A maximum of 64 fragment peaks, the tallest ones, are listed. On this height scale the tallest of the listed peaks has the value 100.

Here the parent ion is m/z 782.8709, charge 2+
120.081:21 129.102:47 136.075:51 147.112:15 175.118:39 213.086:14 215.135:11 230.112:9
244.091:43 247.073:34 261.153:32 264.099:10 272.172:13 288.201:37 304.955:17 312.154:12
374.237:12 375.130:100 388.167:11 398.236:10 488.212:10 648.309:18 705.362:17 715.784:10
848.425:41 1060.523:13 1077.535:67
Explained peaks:
129.102	y1-H2O
147.112	y1
215.135	int(IT)
230.112	int(TQ)
244.091	int(DQ)
247.073	b2
261.153	y2
374.237	y3
375.130	b3
488.212	b4
648.309	y5
848.425	y7
1077.535	y9
Peptide matches:
- MDQITQSLC[+57.0215]NLNK - 0.99
PTMs: carbamidomethylation on C9
Formula: C63H109N19O23S2
Precursor error: -7.2 ppm
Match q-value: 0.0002
Protein's organism: Mus musculus

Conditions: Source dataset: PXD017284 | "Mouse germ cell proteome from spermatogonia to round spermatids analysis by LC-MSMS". Sample source (organism): Mus musculus. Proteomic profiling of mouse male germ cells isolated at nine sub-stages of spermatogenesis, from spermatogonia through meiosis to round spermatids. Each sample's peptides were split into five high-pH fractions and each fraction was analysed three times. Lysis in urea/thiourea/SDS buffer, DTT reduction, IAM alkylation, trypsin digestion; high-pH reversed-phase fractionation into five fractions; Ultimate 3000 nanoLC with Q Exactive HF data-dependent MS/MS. Recorded for this sample: material: male germ cells; fraction: fraction 3. The digesting enzyme was trypsin. Peptides were fragmented with HCD and the spectra were recorded on Q Exactive HF.